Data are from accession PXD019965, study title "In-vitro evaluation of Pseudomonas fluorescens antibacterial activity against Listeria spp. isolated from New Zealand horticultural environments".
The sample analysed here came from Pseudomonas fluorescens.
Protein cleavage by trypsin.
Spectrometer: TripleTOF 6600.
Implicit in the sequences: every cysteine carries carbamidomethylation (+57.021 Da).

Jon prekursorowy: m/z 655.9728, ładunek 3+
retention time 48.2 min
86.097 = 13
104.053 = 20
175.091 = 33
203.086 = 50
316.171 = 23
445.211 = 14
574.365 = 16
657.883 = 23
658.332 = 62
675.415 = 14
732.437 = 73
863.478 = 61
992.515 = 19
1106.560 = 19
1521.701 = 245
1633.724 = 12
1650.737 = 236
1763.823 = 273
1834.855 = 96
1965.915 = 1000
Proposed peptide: MALEGNDENEMGTTAVRK
Conf.: 70%
Alternative assignments: MALEGNDENEMGTTAVKR 25%
More than one sequence is compatible with the scan.
Precursor neutral mass: 1964.897 Da
Peak identities, assuming the first: 574.365 y5, 675.415 y6, 732.437 y7, 863.478 y8, 992.515 y9, 1106.560 y10, 1521.701 y14, 1650.737 y15, 1763.823 y16, 1834.855 y17, 203.086 b2, 316.171 b3, 445.211 b4, 1633.724 y15-NH3, 175.091 a2, 86.097 immonium L/I, 104.053 immonium M